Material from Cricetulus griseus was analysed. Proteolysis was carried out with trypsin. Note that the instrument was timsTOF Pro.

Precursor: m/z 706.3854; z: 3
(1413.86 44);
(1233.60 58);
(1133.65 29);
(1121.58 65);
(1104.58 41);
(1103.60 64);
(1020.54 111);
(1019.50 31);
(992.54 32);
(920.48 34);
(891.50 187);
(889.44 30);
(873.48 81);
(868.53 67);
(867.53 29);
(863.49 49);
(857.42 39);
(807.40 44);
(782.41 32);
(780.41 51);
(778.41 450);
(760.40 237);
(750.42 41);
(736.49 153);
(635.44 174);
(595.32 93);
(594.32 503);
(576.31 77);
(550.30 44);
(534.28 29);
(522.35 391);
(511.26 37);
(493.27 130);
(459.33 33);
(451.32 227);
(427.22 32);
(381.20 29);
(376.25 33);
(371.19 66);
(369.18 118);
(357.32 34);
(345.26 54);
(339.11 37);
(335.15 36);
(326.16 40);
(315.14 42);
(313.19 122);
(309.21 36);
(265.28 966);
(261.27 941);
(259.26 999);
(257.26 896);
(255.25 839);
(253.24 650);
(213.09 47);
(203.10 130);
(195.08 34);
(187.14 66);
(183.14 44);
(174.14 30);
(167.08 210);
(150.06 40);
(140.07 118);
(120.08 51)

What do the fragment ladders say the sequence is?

The precursor at m/z 706.3854, charge 3+, has a neutral mass of 2116.134 Da.

y ladder, read from the C-terminal end, beginning with water plus a proton (19.018):
y1 451.32: +432.30 = K(+304.21)
y2 522.35: +71.03 = A
y3 635.44: +113.09 = L/I
y4 736.49: +101.05 = T
y5 867.53: +131.04 = M
Delta mass, final y ion to intact peptide (MH+): 1249.61 = residues left unassigned

b series, reading in from the N-terminus, initial value a proton (1.007):
b2 493.27: +492.26 = perhaps G + M, after taking off the terminal +304.21 (order unknown)
b3 594.32: +101.05 = T
b5 778.41: +184.09 = perhaps P + S (order unknown)
b6 891.50: +113.09 = L/I
b7 1020.54: +129.04 = E
b8 1121.58: +101.04 = T

Between the cleavages of b 1121.58 and y 867.53, by the precursor mass: 129.04 = E

These singly charged ions give only part of the sequence: [492.26]T[184.09]LETEMTLAK[TMTpro]. Any L could be I.

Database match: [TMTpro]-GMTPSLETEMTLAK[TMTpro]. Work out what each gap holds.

[TMTpro]-GM accounts for the 492.26 gap (calc. 492.269).
PS accounts for the 184.09 gap (calc. 184.085).
The peptide's calculated mass is 2116.141 Da.

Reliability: secure, 99%
Peak assignments:
* 594.32 = b3
* 778.41 = b5
* 522.35 = y2
* 760.40 = b5-H2O
* 451.32 = y1
* 891.50 = b6
* 635.44 = y3
* 736.49 = y4
* 493.27 = b2
* 1020.54 = b7
* 873.48 = b6-H2O
* 576.31 = b3-H2O
* 1121.58 = b8
* 863.49 = a6
* 427.22 = int(PSLE)
* 992.54 = a7
* 867.53 = y5